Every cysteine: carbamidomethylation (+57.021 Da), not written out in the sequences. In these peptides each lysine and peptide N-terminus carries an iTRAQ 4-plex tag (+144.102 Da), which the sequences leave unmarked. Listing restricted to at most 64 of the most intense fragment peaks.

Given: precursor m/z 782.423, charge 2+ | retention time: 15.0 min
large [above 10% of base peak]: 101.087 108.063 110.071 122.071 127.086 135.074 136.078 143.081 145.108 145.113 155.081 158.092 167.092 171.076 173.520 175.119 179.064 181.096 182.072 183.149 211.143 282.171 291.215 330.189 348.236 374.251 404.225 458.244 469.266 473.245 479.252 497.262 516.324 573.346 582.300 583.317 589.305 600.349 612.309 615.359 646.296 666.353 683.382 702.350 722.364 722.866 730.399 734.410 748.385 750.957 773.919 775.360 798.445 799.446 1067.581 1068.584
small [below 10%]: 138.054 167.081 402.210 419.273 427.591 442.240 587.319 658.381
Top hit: HSQPATPTPLQSR
Conf.: highly likely, 90%
Mods: only the fixed ones | Formula: C64[13C]3H110N21[15N]O21 | Matched intensity: 25% | Cleavages seen: 5 of 12 | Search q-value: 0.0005 | Taxon: Homo sapiens | Observed mass: 1562.831 Da | Stretches of unproven order: S2-Q3, P4-T6, P7-T8, P9-S12
Labelled peaks:
- 110.071: Imm-H
- 145.108: tag ion
- 158.092: y1-NH3
- 175.119: y1
- 282.171: b1
- 469.266: a3
- 479.252: b3-H2O
- 497.262: b3
- 583.317: y5-NH3
- 600.349: y5
- 683.382: y6-H2O
- 748.385: b6-H2O
- 773.919: parent-NH3++
- 798.445: y7
- 1067.581: y10
- 1068.584: y10 M+1

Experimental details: The specimen is from Homo sapiens. Experimental condition: material: brain vessel tissue; groups in itraq mix: control and three intracranial aneurysm subgroups (pooled). Proteolysis was carried out with trypsin. Peptides were fragmented with HCD and the spectra were recorded on LTQ Orbitrap.